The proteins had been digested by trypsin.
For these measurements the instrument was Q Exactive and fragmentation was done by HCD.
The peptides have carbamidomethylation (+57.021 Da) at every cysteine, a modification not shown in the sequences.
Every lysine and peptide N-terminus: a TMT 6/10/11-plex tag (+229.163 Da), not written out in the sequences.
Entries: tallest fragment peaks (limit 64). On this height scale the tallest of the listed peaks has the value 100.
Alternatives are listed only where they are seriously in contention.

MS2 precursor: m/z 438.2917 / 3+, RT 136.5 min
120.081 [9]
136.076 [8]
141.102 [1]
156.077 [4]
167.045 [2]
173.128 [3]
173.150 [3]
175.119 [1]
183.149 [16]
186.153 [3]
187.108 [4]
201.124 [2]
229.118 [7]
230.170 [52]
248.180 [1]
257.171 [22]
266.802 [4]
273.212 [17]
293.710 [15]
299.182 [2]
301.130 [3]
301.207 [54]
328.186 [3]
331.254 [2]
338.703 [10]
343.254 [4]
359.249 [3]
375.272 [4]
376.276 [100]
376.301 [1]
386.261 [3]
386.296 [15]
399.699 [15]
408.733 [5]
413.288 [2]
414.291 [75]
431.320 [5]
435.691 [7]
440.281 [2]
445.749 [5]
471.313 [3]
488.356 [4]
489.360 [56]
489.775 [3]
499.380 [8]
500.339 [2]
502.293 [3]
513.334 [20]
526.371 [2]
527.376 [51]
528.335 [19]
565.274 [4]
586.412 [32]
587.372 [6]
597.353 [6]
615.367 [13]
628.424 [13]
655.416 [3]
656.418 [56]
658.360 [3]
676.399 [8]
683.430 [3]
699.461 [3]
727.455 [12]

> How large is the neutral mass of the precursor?
The expression (m/z − 1.00728) × 3 evaluates to 1311.853 Da.

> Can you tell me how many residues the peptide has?
8 residues long.

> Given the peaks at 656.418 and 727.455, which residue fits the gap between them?
The two peaks differ by 71.037; this matches alanine (A), residue mass 71.037.

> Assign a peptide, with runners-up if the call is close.
ALLEAPLK (prob. 99%)

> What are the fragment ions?
y1 = 376.276, b2 = 414.291, b4 = 656.418, y2 = 489.360, b1 = 301.207, whole tag = 230.170, b3 = 527.376, y3 = 586.412, a1 = 273.212, y3²⁺ = 293.710, a2 = 386.296, a4 = 628.424, b5 = 727.455, a3 = 499.380, y1-NH3 = 359.249, a5 = 699.461

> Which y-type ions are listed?
y1, y2 and y3.